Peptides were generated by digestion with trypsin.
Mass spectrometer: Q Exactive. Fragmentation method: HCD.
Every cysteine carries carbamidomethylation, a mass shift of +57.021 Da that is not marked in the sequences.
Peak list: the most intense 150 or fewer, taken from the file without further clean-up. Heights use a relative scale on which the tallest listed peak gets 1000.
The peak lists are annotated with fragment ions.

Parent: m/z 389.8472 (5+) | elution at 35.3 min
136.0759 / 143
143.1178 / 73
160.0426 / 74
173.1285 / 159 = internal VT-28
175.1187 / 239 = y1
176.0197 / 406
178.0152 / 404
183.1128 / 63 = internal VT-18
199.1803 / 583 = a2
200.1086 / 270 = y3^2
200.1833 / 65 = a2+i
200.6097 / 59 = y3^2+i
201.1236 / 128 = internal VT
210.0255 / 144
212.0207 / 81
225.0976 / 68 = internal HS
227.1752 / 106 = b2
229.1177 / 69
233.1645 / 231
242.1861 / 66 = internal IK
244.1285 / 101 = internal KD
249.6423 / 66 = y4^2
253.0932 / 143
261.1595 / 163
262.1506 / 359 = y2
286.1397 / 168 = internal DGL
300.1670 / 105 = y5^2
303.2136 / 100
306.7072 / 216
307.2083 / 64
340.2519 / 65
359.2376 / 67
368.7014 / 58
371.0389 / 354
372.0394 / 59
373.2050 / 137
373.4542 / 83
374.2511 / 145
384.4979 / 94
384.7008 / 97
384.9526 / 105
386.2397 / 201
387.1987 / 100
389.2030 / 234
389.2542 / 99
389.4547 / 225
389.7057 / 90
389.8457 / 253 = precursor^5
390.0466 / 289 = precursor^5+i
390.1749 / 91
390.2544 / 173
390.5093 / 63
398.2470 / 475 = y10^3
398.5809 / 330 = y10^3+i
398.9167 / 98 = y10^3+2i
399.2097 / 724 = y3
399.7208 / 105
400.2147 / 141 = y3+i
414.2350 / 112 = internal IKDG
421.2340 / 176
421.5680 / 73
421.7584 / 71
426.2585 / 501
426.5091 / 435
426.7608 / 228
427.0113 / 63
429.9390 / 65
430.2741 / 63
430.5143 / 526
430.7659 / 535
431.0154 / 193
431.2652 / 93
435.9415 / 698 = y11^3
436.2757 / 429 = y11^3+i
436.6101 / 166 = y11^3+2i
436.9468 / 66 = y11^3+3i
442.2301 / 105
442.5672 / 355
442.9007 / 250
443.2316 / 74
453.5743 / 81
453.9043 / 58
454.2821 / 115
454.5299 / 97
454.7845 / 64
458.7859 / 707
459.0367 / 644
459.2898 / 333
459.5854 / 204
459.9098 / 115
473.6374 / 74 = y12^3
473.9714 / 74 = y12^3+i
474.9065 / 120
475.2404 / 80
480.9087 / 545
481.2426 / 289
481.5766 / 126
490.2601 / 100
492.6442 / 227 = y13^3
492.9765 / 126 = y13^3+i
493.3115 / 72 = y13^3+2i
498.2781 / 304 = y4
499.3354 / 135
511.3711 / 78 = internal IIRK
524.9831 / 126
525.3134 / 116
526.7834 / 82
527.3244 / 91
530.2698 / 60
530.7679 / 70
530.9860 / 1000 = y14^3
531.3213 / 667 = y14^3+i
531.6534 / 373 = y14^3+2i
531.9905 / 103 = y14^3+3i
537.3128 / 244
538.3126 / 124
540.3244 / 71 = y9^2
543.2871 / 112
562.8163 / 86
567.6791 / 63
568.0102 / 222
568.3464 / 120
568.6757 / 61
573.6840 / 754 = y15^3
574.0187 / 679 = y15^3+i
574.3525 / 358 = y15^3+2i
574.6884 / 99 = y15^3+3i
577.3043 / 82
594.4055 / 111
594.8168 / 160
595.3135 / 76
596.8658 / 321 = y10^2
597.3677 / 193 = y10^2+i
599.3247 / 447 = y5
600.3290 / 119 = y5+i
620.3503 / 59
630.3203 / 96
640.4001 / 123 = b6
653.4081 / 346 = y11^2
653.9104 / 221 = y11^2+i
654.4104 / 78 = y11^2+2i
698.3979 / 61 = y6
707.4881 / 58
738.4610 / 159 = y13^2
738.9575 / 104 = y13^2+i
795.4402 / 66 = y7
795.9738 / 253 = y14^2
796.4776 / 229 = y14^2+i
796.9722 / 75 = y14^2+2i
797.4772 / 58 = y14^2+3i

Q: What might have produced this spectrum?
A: LIKDGLIIRKPVTVHSR
Estimated confidence: near certain, 99%

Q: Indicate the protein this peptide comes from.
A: Large ribosomal subunit protein eL19 (RPL19, P84098), residues 44 to 60.

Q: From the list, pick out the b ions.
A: b2 and b6.

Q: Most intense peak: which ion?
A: The ion y14^3 accounts for m/z 530.9860: the last 14 residues (DGLIIRKPVTVHSR), charge 3+.

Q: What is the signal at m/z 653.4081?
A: The ion at m/z 653.4081 is y11^2, corresponding to the last 11 residues (IIRKPVTVHSR), charge 2+.